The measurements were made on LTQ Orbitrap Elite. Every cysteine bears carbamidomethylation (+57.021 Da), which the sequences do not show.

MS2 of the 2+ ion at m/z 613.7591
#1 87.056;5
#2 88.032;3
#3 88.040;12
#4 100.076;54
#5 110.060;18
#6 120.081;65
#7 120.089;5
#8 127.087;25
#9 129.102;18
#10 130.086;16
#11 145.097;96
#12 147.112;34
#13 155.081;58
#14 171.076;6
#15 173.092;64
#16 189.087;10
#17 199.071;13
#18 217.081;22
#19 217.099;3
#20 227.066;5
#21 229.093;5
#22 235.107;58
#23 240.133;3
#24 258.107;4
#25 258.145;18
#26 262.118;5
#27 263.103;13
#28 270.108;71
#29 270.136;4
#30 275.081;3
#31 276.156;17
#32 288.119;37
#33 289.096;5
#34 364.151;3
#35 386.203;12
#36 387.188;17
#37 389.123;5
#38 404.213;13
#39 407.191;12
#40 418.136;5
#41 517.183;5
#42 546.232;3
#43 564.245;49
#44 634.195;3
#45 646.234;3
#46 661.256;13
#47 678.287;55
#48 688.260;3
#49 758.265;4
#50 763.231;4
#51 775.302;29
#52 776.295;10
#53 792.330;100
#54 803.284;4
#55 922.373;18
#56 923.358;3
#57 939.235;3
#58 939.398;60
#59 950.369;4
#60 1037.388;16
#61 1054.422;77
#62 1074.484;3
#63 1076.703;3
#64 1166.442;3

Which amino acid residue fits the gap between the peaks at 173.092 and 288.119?
The gap is 115.027, which matches aspartate (D), residue mass 115.027.

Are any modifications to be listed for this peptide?
No, none to report.

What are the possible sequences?
ATDFNNCQEK
Probability correct: 0.99

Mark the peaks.
ion	m/z
y1	147.112
y2	276.156
y3	404.213
y4	564.245
y5	678.287
y6	792.330
y7	939.398
y8	1054.422
b2	173.092
b3	288.119
y1-H2O	129.102
y1-NH3	130.086
y2-H2O	258.145
y3-H2O	386.203
y3-NH3	387.188
y4-H2O	546.232
y5-NH3	661.256
y6-NH3	775.302
y7-NH3	922.373
b2-H2O	155.081
b3-H2O	270.108
a2	145.097
int TD-CO	189.087
int TD-H2O	199.071
int TD	217.081
int NN	229.093
int DF-CO	235.107
int QE	258.107
int FN	262.118
int DF	263.103
int NC	275.081
int CQ	289.096
int TDF	364.151
int NNC	389.123
int CQE	418.136
int NNCQ	517.183
immonium N	87.056
immonium D	88.040
immonium F	120.081
y6-NH3 M+1	776.295

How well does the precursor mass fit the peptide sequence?
The m/z calculates to 613.7590, so the error is +0.2 ppm.

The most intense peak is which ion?
It is y6 at m/z 792.330: the last 6 residues (NNCQEK), charge 1+.